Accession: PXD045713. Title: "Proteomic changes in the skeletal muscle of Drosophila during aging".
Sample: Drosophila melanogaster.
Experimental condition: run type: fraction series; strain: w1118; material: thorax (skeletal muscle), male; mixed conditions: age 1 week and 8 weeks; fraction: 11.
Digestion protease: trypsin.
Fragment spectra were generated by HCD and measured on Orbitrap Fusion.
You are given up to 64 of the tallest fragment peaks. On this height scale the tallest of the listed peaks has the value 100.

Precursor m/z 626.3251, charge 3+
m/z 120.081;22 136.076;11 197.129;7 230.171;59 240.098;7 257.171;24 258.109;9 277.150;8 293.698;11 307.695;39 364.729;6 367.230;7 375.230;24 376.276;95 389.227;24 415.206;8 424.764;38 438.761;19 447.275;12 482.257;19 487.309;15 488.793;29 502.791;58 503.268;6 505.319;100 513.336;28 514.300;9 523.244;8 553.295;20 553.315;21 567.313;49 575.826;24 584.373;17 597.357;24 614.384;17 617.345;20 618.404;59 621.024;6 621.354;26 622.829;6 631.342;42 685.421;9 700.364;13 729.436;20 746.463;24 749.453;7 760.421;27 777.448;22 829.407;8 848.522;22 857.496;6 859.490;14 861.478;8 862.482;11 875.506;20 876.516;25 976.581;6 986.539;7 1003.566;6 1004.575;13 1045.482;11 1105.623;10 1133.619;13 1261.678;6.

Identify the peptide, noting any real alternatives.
{"(+229.16)-HDAFETDFTAHK(+229.16)": "high"}

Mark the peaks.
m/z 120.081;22 [immonium F] 136.076;11 [unknown] 197.129;7 [unknown] 230.171;59 [tag ion] 240.098;7 [unknown] 257.171;24 [y2²⁺] 258.109;9 [unknown] 277.150;8 [b3²⁺] 293.698;11 [unknown] 307.695;39 [unknown] 364.729;6 [unknown] 367.230;7 [b1] 375.230;24 [unknown] 376.276;95 [y1] 389.227;24 [unknown] 415.206;8 [b5²⁺] 424.764;38 [unknown] 438.761;19 [unknown] 447.275;12 [unknown] 482.257;19 [b2] 487.309;15 [unknown] 488.793;29 [unknown] 502.791;58 [unknown] 503.268;6 [unknown] 505.319;100 [unknown] 513.336;28 [y2] 514.300;9 [unknown] 523.244;8 [b7²⁺] 553.295;20 [b3] 553.315;21 [unknown] 567.313;49 [unknown] 575.826;24 [unknown] 584.373;17 [y3] 597.357;24 [unknown] 614.384;17 [unknown] 617.345;20 [unknown] 618.404;59 [unknown] 621.024;6 [unknown] 621.354;26 [unknown] 622.829;6 [unknown] 631.342;42 [unknown] 685.421;9 [y4] 700.364;13 [b4] 729.436;20 [unknown] 746.463;24 [unknown] 749.453;7 [unknown] 760.421;27 [unknown] 777.448;22 [unknown] 829.407;8 [b5] 848.522;22 [unknown] 857.496;6 [unknown] 859.490;14 [unknown] 861.478;8 [unknown] 862.482;11 [unknown] 875.506;20 [unknown] 876.516;25 [unknown] 976.581;6 [unknown] 986.539;7 [unknown] 1003.566;6 [unknown] 1004.575;13 [unknown] 1045.482;11 [b7] 1105.623;10 [unknown] 1133.619;13 [unknown] 1261.678;6 [unknown].

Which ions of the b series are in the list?
b1, b2, b3, b4, b5 and b7.

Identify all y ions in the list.
y1, y2, y3 and y4.